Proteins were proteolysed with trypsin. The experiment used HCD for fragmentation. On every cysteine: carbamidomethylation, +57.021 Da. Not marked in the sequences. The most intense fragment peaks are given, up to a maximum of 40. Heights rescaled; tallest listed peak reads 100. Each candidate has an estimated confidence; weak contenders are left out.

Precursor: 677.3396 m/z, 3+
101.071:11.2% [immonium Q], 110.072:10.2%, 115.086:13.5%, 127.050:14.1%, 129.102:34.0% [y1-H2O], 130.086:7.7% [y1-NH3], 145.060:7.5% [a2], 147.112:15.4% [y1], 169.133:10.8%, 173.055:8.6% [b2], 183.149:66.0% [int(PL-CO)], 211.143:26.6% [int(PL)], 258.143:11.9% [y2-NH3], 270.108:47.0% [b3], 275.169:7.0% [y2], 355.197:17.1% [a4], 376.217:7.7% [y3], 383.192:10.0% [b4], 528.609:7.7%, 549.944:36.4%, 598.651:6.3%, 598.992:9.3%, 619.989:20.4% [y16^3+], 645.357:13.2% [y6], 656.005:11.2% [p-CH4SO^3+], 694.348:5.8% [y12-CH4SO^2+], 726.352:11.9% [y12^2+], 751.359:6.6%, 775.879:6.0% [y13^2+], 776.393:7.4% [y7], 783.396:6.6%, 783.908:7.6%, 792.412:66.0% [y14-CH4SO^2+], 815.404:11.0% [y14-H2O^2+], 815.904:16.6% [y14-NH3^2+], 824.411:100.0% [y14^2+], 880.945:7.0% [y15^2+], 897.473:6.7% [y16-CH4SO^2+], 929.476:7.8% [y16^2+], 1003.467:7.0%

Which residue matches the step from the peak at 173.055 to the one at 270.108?
The interval measures 97.053 and matches proline (P), residue mass 97.053.

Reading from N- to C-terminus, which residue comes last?
Lysine [K].

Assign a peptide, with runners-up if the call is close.
#1 GDPLPVKDRM[Oxidation]EMPTATQK (very likely, 90%)
#2 GDPLPVKDRMEM[Oxidation]PTATQK (long shot, 10%)
The site of the modification is ambiguous.